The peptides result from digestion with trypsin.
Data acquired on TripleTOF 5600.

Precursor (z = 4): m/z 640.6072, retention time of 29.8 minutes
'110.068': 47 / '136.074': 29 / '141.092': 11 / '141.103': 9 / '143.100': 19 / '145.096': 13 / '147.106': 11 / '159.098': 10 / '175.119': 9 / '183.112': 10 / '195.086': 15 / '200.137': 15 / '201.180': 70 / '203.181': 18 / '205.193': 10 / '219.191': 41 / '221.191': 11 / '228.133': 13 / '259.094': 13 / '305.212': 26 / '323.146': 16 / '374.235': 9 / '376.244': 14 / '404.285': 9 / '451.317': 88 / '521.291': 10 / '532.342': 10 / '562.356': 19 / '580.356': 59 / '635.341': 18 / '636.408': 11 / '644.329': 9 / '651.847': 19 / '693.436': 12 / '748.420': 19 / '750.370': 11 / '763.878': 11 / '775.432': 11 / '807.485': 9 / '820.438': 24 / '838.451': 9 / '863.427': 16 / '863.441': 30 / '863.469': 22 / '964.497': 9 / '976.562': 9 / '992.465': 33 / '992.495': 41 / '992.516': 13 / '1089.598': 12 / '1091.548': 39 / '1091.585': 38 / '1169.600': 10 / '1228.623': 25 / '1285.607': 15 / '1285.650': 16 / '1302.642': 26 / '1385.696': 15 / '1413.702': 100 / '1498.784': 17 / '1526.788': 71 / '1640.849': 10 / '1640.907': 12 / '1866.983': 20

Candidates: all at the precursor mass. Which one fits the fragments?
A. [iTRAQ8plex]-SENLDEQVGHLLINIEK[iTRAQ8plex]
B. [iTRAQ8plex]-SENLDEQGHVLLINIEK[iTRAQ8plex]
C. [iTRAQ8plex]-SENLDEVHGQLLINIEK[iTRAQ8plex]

Answer: C ([iTRAQ8plex]-SENLDEVHGQLLINIEK[iTRAQ8plex]).

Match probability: 0.99
Assignments:
Imm-H 110.07
int NL 228.13
whole tag 305.21
int HGQ 323.15
y1 451.32
b2 521.29
y2-H2O 562.36
y2 580.36
b3 635.34
y3 693.44
b4 748.42
b11++ 763.88
y4 807.49
b12++ 820.44
b5 863.44
a6 964.50
b6 992.50
b7 1091.55
b8 1228.62
b9 1285.65
a10 1385.70
b10 1413.70
a11 1498.78
b11 1526.79
b14 1866.98